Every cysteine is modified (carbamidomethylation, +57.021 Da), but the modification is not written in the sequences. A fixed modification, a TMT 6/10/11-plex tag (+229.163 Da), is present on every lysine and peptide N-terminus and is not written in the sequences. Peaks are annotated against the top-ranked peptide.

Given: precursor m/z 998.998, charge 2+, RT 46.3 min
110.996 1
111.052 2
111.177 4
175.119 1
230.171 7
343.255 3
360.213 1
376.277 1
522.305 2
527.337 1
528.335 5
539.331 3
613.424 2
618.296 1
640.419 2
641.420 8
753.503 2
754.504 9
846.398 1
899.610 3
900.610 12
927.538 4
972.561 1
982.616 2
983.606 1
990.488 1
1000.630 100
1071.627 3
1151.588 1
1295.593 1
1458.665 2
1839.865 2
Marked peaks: y(1) (175.119); tag ion (230.171); y(5)-NH3 (522.305); y(5) (539.331); b(3) (618.296); parent-NH3++ (990.488); y(10) (1151.588); b(9) (1295.593); b(10) (1458.665)
Top candidate: PMCVESFSQYPPLGR, high, 90%
Modifications: only the fixed ones
Theoretical neutral mass: 1995.9749 Da
Share of listed intensity explained: 10%
Cleavages seen: 5 of 14
Residues whose order the peaks leave open: P1-C3, V4-E5, S6-Q9, P11-G14

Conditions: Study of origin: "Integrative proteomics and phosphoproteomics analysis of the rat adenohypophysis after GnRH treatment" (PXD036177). The biological material was derived from Rattus norvegicus. Recorded for this sample: material: adenohypophysis; multiplexed conditions: negative control and GnRH (gonadorelin) treated. The digest was prepared with trypsin. The instrument was Q Exactive HF, and the fragmentation method was HCD.